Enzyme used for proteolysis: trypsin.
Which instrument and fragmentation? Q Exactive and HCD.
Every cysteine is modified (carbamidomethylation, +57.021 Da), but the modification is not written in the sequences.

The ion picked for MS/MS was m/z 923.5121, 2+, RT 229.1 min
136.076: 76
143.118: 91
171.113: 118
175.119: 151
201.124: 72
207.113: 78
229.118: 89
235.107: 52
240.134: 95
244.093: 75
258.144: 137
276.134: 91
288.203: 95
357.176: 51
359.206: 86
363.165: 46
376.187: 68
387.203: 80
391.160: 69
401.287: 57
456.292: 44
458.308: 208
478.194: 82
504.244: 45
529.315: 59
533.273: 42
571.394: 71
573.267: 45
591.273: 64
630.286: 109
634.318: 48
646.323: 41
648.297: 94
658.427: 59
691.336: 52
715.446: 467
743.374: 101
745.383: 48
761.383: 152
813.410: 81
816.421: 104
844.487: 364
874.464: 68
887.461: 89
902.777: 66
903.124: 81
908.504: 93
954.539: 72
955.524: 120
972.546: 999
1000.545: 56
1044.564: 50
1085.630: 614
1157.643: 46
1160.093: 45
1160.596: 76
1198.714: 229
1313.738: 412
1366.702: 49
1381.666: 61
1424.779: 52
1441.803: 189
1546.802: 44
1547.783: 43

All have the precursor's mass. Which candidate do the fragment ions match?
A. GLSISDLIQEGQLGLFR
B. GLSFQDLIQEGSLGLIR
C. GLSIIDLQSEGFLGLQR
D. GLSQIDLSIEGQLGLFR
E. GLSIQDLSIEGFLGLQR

Choice B, GLSFQDLIQEGSLGLIR.

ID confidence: confident
Annotation: a2+ 143.118; b2+ 171.113; y1+ 175.119; internal LS 201.124; internal SF-CO 207.113; internal DL 229.118; internal SF 235.107; b3-H2O+ 240.134; internal QD 244.093; b3+ 258.144; internal FQ 276.134; y2+ 288.203; internal QDL 357.176; internal SFQ 363.165; b4-H2O+ 387.203; internal FQD 391.160; y3+ 401.287; y4+ 458.308; internal SFQD 478.194; internal FQDL 504.244; b5+ 533.273; y5+ 571.394; b6-H2O+ 630.286; b6+ 648.297; y6+ 658.427; y7+ 715.446; b7-H2O+ 743.374; b7+ 761.383; y8+ 844.487; b8+ 874.464; y9-H2O+ 954.539; y9-NH3+ 955.524; y9+ 972.546; y10+ 1085.630; y11+ 1198.714; y12+ 1313.738; y13-NH3+ 1424.779; y13+ 1441.803